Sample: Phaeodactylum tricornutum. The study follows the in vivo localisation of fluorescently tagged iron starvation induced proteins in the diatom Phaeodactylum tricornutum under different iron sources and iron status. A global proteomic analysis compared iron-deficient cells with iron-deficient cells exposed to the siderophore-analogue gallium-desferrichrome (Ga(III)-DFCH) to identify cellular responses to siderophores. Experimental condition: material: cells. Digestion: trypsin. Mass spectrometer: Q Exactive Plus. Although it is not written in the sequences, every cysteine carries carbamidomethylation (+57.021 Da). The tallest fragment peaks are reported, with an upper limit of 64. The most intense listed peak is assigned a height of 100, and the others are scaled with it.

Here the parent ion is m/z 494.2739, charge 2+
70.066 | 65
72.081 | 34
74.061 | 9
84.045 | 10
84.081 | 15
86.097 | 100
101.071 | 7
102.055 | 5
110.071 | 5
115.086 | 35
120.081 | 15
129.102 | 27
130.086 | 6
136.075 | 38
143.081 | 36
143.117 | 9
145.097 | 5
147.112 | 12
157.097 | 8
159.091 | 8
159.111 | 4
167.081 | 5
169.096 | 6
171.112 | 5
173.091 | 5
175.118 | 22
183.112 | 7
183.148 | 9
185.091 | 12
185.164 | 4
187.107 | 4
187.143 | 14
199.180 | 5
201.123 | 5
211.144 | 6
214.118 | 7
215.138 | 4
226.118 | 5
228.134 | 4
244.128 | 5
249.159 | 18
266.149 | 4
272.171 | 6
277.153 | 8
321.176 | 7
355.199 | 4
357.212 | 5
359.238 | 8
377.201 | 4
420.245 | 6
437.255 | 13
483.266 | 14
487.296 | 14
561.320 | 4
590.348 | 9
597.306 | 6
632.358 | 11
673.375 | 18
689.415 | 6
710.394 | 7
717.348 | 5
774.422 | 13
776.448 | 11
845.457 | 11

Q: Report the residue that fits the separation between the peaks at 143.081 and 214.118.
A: The peaks are 71.037 apart, matching alanine (A) with residue mass 71.037.

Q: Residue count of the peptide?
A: Number of residues: 9.

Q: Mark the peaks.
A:
175.118  y1 +R
359.238  y3 +AL
487.296  y4 +Q
673.375  y5 +W
774.422  y6 +T
845.457  y7 +A
143.081  b2 +AA
214.118  b3 +A
115.086  a2
226.118  int. AAT-H2O
244.128  int. AAT
74.061  T immonium
84.045  Q-NH3 immonium
86.097  L/I immonium
101.071  Q immonium
159.091  W immonium

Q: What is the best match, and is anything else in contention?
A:
1) AAATWQALR | secure